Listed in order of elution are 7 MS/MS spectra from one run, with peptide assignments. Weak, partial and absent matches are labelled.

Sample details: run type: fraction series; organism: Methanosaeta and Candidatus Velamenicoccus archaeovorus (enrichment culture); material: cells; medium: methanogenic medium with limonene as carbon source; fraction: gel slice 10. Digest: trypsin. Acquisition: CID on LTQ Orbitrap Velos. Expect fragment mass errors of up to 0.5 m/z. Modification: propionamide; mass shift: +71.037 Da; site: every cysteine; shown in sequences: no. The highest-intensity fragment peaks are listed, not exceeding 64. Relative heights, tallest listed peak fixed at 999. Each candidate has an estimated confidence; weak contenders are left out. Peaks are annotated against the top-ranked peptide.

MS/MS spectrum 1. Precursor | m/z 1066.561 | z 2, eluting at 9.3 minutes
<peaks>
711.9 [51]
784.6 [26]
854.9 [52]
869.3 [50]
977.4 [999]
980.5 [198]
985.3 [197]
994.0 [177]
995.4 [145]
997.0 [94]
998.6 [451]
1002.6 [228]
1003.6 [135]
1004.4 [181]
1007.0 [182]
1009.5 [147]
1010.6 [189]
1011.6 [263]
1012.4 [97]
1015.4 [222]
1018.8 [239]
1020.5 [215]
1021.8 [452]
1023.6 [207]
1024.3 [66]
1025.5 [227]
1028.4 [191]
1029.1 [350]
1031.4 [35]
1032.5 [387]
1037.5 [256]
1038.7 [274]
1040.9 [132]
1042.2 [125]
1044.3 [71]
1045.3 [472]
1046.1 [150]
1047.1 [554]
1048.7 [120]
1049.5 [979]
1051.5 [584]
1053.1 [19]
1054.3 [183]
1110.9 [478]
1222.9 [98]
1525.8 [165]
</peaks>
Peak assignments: -
Peptide call: not identified

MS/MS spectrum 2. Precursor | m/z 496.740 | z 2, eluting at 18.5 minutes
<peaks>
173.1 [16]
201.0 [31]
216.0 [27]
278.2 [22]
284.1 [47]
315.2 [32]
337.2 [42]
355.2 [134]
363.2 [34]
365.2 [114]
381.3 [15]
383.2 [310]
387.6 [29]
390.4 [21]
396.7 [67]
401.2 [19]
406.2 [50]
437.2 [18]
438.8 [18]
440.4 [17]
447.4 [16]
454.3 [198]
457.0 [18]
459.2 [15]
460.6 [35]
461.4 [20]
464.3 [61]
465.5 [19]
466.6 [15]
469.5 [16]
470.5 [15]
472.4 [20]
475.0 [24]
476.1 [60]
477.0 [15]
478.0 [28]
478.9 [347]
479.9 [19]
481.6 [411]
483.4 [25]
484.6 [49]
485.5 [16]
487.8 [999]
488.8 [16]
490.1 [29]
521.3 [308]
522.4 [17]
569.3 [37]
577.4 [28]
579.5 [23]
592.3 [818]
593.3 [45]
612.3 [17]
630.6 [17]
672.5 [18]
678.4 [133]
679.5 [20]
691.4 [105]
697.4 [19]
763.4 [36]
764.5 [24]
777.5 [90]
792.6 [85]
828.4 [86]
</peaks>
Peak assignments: 278.2 is y2 +MK, 406.2 is y3 +Q, 521.3 is y4 +D, 592.3 is y5 +A, 691.4 is y6 +V, 792.6 is y7 +T, 396.7 is y7²⁺, 201.0 is b2 +EA, 284.1 is b3-H2O, 383.2 is b4-H2O, 454.3 is b5-H2O, 569.3 is b6-H2O, 828.4 is b8-H2O, 487.8 is prec-H2O²⁺, 522.4 is y4+i, 593.3 is y5+i
Peptide call: EATVADQMK
Estimated confidence: 95%
Next best: none found
Intensity explained: 59%
Bond coverage: 6 of 8
Stretches of unproven order: E1-A2, M8-K9

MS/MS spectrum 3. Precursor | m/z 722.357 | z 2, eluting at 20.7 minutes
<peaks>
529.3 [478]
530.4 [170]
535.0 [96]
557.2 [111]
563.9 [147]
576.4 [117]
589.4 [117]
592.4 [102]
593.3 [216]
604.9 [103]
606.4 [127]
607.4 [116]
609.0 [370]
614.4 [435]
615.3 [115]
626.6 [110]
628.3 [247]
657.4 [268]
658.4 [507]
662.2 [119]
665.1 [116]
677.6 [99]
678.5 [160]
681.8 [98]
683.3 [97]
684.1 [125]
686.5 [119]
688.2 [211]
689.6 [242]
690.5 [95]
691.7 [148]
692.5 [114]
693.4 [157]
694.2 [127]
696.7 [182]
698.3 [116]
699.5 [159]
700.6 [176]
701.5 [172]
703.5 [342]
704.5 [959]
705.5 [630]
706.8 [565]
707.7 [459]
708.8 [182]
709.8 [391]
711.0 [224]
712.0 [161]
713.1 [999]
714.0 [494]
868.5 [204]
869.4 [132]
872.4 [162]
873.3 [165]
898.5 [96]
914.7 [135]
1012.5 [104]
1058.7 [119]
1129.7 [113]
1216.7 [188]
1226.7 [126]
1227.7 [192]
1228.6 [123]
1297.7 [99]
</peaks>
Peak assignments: 529.3 is y4, 628.3 is y5 +V, 872.4 is y7 +ED, 1058.7 is y9 +GE, 1129.7 is y10 +A, 1216.7 is y11 +S, 609.0 is y11²⁺, 1012.5 is b10, 1297.7 is b12 +ER, 683.3 is b7-H2O, 898.5 is b9-NH3, 713.1 is prec-H2O²⁺, 530.4 is y4+i
Peptide call: NLSAGEEDVPERK
Estimated confidence: 98%
Next best: none found
Intensity explained: 23%
Bond coverage: 8 of 12
Stretches of unproven order: N1-L2, G5-E6, E7-D8, E11-R12

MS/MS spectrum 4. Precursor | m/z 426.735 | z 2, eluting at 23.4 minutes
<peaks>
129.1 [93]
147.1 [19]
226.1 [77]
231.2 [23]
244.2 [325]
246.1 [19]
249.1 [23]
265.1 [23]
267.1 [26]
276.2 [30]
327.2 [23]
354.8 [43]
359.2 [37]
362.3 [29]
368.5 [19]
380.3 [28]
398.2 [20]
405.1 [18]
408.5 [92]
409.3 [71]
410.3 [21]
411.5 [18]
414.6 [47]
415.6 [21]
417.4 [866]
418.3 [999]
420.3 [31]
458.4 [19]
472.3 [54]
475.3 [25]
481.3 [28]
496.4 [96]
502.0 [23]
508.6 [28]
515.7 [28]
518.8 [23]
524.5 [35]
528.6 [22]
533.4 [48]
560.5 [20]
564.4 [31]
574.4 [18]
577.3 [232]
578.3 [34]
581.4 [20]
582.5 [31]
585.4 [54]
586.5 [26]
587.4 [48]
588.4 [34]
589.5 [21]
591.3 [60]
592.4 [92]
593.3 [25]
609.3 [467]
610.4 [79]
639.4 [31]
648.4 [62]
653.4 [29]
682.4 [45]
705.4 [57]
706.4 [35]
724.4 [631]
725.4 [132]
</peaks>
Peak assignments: 147.1 is y1 +K, 244.2 is y2 +P, 577.3 is y5 +GFE, 724.4 is y6 +F, 276.2 is b2 +KF, 609.3 is b5 +GFE, 129.1 is y1-H2O, 226.1 is y2-H2O, 591.3 is b5-H2O, 592.4 is b5-NH3, 417.4 is prec-H2O²⁺, 578.3 is y5+i, 593.3 is b5-NH3+i, 610.4 is b5+i, 725.4 is y6+i
Peptide call: KFGFEPK
Estimated confidence: 45%
Next best: none found

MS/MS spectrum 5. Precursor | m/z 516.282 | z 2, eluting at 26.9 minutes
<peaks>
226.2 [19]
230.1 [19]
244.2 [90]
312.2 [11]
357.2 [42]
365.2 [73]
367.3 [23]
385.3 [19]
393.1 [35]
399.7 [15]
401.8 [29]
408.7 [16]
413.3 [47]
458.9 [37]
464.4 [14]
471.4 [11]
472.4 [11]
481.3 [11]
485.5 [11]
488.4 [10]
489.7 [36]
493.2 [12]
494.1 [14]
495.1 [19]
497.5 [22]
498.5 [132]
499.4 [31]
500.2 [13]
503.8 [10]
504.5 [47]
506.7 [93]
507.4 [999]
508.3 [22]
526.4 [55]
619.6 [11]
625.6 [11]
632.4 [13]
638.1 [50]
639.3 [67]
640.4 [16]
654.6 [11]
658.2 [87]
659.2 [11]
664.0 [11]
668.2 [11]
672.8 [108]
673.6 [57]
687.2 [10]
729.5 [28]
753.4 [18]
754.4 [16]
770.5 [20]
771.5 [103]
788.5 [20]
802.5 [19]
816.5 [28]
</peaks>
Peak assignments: 244.2 is y2 +PK, 357.2 is y3 +I, 729.5 is y6 +PQF, 365.2 is y6²⁺, 816.5 is y7 +S, 658.2 is b6-NH3, 771.5 is b7-NH3, 507.4 is prec-H2O²⁺, 659.2 is b6-NH3+i
Peptide call: QSSPQFIPK
Estimated confidence: 65%
Next best: none found

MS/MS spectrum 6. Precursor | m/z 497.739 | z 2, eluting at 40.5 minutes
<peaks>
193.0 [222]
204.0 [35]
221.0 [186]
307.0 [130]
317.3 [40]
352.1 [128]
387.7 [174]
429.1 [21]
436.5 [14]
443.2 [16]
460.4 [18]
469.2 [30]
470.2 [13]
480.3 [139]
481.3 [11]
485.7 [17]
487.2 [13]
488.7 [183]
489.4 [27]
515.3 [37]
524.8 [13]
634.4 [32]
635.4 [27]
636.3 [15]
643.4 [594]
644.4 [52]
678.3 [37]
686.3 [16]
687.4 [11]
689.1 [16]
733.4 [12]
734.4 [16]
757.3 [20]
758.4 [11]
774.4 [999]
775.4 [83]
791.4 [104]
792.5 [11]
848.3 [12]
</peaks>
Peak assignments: -
Peptide call: no peptide assigned

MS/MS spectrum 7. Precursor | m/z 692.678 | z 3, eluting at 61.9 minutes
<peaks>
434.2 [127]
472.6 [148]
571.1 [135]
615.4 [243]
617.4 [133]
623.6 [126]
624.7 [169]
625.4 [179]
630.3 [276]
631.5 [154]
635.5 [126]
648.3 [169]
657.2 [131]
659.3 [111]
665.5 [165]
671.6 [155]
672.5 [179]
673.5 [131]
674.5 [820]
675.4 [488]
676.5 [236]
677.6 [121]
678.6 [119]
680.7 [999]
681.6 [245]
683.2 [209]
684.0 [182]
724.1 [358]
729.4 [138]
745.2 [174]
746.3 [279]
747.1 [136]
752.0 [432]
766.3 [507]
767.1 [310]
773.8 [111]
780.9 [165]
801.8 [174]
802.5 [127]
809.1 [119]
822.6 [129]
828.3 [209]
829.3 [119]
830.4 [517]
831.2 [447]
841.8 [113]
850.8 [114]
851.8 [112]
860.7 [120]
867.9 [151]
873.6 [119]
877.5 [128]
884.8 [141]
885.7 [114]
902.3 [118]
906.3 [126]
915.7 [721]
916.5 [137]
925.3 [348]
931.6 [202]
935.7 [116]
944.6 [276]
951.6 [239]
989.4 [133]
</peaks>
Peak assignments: 746.3 is y7, 877.5 is y8 +M, 624.7 is y13²⁺, 674.5 is y14²⁺ +V, 724.1 is y15²⁺ +V, 944.6 is y19²⁺, 630.3 is b6, 729.4 is b7 +V, 828.3 is b8 +V, 915.7 is b9 +S, 809.1 is b17²⁺, 951.6 is b20²⁺ +DAV, 747.1 is y7+i, 829.3 is b8+i, 916.5 is b9+i
Peptide call: GMNIDVVVSGGGIMGQTDAVR
Estimated confidence: 75%
Next best: none found